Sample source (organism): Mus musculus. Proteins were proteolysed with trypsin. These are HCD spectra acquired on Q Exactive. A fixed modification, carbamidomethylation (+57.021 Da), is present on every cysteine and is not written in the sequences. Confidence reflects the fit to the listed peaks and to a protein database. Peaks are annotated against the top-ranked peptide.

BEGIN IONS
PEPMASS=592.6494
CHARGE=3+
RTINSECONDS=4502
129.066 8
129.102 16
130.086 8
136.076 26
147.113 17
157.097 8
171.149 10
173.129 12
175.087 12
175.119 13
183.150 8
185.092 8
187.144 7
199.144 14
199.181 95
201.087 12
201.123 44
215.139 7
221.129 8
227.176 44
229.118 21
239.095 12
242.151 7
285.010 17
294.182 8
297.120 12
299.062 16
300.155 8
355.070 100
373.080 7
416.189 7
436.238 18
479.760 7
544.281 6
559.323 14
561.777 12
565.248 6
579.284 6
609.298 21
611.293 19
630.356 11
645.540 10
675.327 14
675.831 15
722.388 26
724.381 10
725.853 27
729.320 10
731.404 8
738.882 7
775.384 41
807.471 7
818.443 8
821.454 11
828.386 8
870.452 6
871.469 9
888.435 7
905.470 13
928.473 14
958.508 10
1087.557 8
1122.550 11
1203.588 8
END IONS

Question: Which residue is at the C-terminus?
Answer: Residue: lysine (K).

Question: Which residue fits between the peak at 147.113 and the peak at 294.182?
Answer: With a residue mass of 147.068, phenylalanine (F) matches the gap of 147.069.

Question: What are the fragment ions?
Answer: 147.113 [y1]; 294.182 [y2]; 609.298 [y5]; 722.388 [y6]; 821.454 [y7]; 958.508 [y8]; 479.760 [y8^2+]; 1087.557 [y9]; 544.281 [y9^2+]; 675.327 [y11^2+]; 725.853 [y12^2+]; 775.384 [y13^2+]; 227.176 [b2]; 129.102 [y1-18]; 130.086 [y1-17]; 199.181 [a2]; 675.831 [y11^2+ isotope]

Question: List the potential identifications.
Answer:
- LIVTFDEHVISNNFK	99%